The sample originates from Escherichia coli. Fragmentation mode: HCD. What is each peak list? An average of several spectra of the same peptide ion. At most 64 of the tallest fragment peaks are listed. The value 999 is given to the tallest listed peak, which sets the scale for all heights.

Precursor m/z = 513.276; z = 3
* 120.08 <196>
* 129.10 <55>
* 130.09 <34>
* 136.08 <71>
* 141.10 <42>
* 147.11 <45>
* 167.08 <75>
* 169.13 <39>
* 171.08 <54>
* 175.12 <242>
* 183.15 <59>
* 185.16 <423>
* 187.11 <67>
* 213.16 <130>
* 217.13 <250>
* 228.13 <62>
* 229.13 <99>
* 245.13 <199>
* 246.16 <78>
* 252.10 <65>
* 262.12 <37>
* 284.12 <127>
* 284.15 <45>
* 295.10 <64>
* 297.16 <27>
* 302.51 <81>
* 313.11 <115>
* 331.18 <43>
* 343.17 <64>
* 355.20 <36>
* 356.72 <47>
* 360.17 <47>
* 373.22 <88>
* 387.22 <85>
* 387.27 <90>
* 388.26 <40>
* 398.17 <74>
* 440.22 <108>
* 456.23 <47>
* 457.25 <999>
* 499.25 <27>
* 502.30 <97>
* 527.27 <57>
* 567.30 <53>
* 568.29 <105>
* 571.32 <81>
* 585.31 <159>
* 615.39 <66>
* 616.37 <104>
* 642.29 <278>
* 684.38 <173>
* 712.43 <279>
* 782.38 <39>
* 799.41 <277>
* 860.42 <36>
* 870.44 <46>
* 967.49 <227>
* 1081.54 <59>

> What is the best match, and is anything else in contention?
VLPFNPADVQPNAR [0.99]

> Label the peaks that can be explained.
120.08	Imm-F
175.12	y1
185.16	a2
213.16	b2
217.13	int. PF-CO
228.13	int. VQ
229.13	y4++
245.13	int. PF
246.16	y2
262.12	int. FN
284.12	int. PAD
343.17	y3-NH3
398.17	int. NPAD
440.22	y4-NH3
456.23	int. PFNP
457.25	y4
527.27	int. PFNPA
568.29	y5-NH3
571.32	b5
585.31	y5
642.29	int. PFNPAD
684.38	y6
782.38	y7-NH3
799.41	y7
870.44	y8
967.49	y9

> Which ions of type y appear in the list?
y1, y2, y4, y5, y6, y7, y8 and y9.

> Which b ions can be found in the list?
b2 and b5.

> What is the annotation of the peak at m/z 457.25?
For m/z 457.25, the assignment is y4: the last 4 residues (PNAR), charge 1+.

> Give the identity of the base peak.
That's y4 at m/z 457.25, in other words the last 4 residues (PNAR), charge 1+.